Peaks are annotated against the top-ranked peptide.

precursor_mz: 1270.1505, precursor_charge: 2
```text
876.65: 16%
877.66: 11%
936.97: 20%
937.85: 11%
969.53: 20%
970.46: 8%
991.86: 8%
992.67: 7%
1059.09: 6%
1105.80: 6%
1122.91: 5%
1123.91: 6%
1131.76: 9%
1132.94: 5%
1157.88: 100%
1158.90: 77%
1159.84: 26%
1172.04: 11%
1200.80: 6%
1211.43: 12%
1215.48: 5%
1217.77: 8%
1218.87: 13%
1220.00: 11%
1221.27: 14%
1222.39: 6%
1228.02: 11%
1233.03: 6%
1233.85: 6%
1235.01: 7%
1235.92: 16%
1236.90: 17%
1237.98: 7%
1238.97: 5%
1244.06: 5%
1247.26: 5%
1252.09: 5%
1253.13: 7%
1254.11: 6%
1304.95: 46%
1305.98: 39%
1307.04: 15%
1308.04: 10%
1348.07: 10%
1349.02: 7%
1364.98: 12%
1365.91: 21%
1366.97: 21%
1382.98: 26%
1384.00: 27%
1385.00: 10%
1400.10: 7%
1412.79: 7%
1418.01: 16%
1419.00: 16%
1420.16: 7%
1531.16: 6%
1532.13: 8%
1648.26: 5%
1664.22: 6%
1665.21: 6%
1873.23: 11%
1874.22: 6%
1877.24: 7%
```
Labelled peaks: 876.65 -> y8+, 877.66 -> y8+ 13C, 1105.80 -> b10-NH3+, 1157.88 -> y11+, 1158.90 -> y11+ 13C, 1217.77 -> b11-H2O+, 1218.87 -> b11-NH3+, 1220.00 -> b11-NH3+ 13C, 1235.92 -> b11+, 1304.95 -> y12+, 1305.98 -> y12+ 13C, 1364.98 -> b12-H2O+, 1365.91 -> b12-NH3+, 1366.97 -> b12-NH3+ 13C, 1382.98 -> b12+, 1384.00 -> b12+ 13C, 1400.10 -> y13-H2O+, 1418.01 -> y13+, 1419.00 -> y13+ 13C, 1531.16 -> y14+, 1664.22 -> b15+, 1665.21 -> b15+ 13C, 1877.24 -> b17+
Best candidate: LYQMQSNGSLLFPAINVNDSVTK - 90%
Chemical formula: C112H179N29O36S
Calculated monoisotopic mass: 2538.2788 Da
Precursor mass error: +3.0 ppm
Bonds covered: 6 of 22
Precursor neutral mass: 2538.286 Da
Residues whose order the peaks leave open: L1-S9, P13-I15, N16-V17, N18-K23

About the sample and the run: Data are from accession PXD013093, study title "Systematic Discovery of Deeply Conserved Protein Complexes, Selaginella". The material is from Selaginella moellendorffii. Conditions of this sample: run type: fraction series; material: green tissue; extract: native protein extract, size exclusion chromatography; fraction: SEC fraction 26. The protease used was trypsin. Measurements were performed with Orbitrap Fusion Lumos as the instrument. Expect fragment mass errors of up to 0.5 m/z.